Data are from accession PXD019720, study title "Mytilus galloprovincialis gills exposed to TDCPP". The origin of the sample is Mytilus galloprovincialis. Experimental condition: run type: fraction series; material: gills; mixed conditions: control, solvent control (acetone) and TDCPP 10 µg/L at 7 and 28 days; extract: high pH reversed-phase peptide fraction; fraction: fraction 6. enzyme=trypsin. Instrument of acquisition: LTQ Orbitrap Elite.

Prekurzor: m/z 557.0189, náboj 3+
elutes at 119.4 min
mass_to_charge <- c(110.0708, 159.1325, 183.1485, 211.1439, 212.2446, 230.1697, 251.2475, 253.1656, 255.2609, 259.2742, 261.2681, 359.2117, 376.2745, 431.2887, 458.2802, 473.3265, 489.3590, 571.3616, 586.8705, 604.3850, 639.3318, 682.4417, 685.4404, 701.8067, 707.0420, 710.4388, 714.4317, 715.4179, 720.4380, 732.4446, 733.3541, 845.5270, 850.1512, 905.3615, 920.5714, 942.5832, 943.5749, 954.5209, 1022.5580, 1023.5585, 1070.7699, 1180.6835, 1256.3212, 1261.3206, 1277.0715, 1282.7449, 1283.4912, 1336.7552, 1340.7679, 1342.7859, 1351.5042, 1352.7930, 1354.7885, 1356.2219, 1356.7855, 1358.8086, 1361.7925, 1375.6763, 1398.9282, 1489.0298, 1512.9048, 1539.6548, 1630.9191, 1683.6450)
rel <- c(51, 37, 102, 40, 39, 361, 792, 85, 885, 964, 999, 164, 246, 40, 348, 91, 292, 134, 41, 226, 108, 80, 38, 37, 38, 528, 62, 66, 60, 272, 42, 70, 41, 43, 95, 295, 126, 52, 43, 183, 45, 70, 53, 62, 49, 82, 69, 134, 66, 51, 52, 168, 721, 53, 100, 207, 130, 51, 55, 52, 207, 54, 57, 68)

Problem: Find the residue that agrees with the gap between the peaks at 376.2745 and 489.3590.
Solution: They sit 113.0845 apart, and that matches leucine or isoleucine (L/I) (residue mass 113.0841).

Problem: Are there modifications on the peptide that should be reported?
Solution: Yes. Modification(s): a TMT 6/10/11-plex tag on the N-terminus and a TMT 6/10/11-plex tag on K10.

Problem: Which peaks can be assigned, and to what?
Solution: y1 (376.27) | y2 (489.36) | y3 (604.39) | y4 (732.44) | y5 (845.53) | y6 (942.58) | b1 (359.21) | b2 (458.28) | b3 (571.36) | b8 (1180.68) | y4-18 (714.43) | y4-17 (715.42) | b4-17 (710.44) | b6-17 (920.57) | cleaved tag (230.17)

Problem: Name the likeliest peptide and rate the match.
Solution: [TMT6plex]-EVLRPLQDLK[TMT6plex] [near certain, 99%]